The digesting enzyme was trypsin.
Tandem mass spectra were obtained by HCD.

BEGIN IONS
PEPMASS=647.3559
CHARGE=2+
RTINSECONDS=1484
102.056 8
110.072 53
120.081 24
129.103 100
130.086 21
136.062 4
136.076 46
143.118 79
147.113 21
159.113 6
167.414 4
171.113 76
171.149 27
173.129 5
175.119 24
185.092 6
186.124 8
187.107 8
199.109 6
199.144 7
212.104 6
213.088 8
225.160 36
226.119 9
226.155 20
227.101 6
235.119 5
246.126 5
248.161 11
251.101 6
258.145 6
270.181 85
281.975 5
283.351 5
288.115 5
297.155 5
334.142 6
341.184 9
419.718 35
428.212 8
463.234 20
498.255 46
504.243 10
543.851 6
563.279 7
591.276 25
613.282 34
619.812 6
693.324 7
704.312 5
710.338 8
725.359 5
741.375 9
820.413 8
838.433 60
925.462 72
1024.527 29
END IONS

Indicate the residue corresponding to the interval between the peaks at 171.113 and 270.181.
They sit 99.068 apart, and that matches valine (V) (residue mass 99.068).

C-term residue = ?
Lysine (K)

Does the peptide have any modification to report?
No.

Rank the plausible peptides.
GLVVSPKDYSTK
Assignment confidence: 0.99
Not ruled out: none

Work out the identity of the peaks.
129.103 (y1-H2O); 130.086 (y1-NH3); 136.076 (imm Y); 143.118 (a2); 147.113 (y1); 159.113 (internal VS-CO); 171.113 (b2); 171.149 (internal VV-CO); 185.092 (internal SP); 187.107 (internal VS); 199.144 (internal VV); 226.155 (internal PK); 248.161 (y2); 251.101 (internal YS); 270.181 (b3); 341.184 (internal PKD); 419.718 (y7^2+); 428.212 (internal SPKD); 463.234 (y8^2+); 498.255 (y4); 504.243 (internal PKDY); 591.276 (internal PKDYS); 613.282 (y5); 741.375 (y6); 820.413 (y7-H2O); 838.433 (y7); 925.462 (y8); 1024.527 (y9)

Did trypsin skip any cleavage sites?
The number of missed sites is 1: after K7.